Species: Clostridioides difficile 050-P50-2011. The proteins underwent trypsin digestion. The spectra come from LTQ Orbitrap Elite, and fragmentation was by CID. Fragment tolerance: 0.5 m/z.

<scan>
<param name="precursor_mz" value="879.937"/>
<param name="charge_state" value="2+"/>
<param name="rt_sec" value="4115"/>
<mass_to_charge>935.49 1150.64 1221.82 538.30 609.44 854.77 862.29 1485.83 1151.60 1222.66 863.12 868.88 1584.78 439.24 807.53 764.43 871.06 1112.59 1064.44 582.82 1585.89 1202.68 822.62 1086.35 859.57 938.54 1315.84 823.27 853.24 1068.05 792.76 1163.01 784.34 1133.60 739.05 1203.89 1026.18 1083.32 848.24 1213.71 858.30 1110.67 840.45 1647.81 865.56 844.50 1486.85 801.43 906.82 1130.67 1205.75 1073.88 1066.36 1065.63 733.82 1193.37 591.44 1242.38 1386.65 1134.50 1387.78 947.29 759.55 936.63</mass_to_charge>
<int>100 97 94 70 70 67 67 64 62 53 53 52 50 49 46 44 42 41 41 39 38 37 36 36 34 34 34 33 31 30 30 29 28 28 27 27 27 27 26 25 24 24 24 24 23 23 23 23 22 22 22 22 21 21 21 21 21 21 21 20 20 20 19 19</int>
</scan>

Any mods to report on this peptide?
Yes, the following: cyclisation to pyroglutamate on the N-terminus.

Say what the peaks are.
591.44 (y(5)), 935.49 (y(8) +NDD), 1150.64 (y(10) +SQ), 1221.82 (y(11) +A), 1647.81 (y(15)), 439.24 (b(4)), 538.30 (b(5) +V), 609.44 (b(6) +A), 938.54 (b(9) +SQN), 1386.65 (b(13)), 1485.83 (b(14) +V), 1584.78 (b(15) +V), 1133.60 (y(10)-17), 871.06 (p-18(2+)), 936.63 (y(8) iso1), 1134.50 (y(10)-17 iso1), 1151.60 (y(10) iso1), 1222.66 (y(11) iso1), 1387.78 (b(13) iso1), 1486.85 (b(14) iso1), 1585.89 (b(15) iso1)

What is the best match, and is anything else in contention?
* [Gln->pyro-Glu]-QIVDVASQNDDFAVVR [0.99]

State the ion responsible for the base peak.
What appears at m/z 935.49 is y(8), namely the last 8 residues (NDDFAVVR), charge 1+.

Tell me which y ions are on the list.
y5, y8, y10, y11 and y15.